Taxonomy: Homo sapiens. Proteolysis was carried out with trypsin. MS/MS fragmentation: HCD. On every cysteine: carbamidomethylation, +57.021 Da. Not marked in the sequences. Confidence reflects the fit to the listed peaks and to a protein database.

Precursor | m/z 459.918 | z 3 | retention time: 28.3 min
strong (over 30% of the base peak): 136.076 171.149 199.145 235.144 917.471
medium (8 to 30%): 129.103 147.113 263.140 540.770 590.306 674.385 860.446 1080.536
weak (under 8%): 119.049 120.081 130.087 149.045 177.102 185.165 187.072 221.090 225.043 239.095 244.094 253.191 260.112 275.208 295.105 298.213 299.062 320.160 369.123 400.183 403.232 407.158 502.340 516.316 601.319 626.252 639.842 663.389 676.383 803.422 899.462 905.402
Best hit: VVVYGGEGDNLKK (prob. 99%)
Protein match: E3 ubiquitin-protein ligase HECTD3 (HECTD3, Q5T447)
Location: 310-322
Species: Homo sapiens
Order taken from the database: G8-D9, N10-L11
Peak identities: {"171.149": "a2", "199.145": "b2", "235.144": "int. VY-CO", "917.471": "y9", "136.076": "imm. Y", "263.140": "int. VY", "674.385": "y6", "590.306": "y11^2", "147.113": "y1", "540.770": "y10^2", "129.103": "y1-H2O", "1080.536": "y10", "860.446": "y8", "502.340": "y4", "298.213": "b3", "130.087": "y1-NH3", "275.208": "y2", "320.160": "int. VYG", "899.462": "y9-H2O", "803.422": "y7", "639.842": "y12^2", "407.158": "int. YGGE", "244.094": "int. GGE", "187.072": "int. GE", "400.183": "int. GDNL"}